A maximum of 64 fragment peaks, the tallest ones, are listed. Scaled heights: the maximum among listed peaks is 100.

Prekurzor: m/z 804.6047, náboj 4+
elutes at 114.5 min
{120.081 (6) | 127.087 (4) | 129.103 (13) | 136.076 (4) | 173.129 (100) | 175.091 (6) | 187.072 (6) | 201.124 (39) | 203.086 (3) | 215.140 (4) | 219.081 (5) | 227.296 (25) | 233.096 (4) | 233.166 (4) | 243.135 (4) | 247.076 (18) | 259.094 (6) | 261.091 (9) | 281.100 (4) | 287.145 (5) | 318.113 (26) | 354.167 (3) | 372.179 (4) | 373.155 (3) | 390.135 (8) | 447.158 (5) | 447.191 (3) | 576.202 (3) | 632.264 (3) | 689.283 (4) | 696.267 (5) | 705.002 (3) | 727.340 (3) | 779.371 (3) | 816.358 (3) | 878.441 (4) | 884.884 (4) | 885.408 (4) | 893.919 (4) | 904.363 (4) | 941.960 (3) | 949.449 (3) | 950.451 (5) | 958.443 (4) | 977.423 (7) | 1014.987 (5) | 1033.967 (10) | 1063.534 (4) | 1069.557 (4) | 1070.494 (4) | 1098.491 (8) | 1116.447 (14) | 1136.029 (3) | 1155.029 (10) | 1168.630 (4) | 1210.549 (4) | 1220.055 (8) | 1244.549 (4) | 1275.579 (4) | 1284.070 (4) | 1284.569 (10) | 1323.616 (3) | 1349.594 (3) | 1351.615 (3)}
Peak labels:
* 281.100 = y2
* 696.267 = y5
* 904.363 = y7
* 1116.447 = y9
* 1244.549 = y10
* 816.358 = y14^2
* 884.884 = y15^2
* 977.423 = y17^2
* 1033.967 = y18^2
* 1098.491 = y19^2
* 1155.029 = y20^2
* 1284.070 = y22^2
* 1349.594 = y23^2
* 201.124 = b2
* 447.191 = b4
* 885.408 = b16^2
* 1210.549 = y21-H2O^2
* 173.129 = a2
* 175.091 = internal AM-CO
* 187.072 = internal DA
* 203.086 = internal AM
* 215.140 = internal EL-CO
* 219.081 = internal MD-CO
* 233.096 = internal ME-CO
* 243.135 = internal EL
* 247.076 = internal MD
* 259.094 = internal EE
* 261.091 = internal ME
* 318.113 = internal MDA
* 354.167 = internal EEL-H2O
* 372.179 = internal EEL
* 390.135 = internal MEE
* 447.158 = internal DAME
* 689.283 = internal PDHAHM
* 120.081 = Imm-F
* 1284.569 = y22^2 isotope
Hits:
1. SLMDAMEELELNAHNAAMKPDHAHMFLC[Methylthio], 99%
Formula: C135H211N37O42S6
Theoretical neutral mass: 3214.3837 Da
Share of listed intensity explained: 72%
Bond coverage: 16 of 27
Measured neutral mass: 3214.390 Da
Termini: one end was not made by the enzyme

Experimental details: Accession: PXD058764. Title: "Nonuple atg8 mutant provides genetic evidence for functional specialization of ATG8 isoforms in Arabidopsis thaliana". Taxonomy: Arabidopsis thaliana. The sample: strain: Col-0; material: seedlings, 7-day-old; extract: streptavidin pull-down of biotinylated proteins, on-bead trypsin digest. Protein cleavage by trypsin. The fragmentation method was HCD, and the measurements were made on Orbitrap Exploris 480.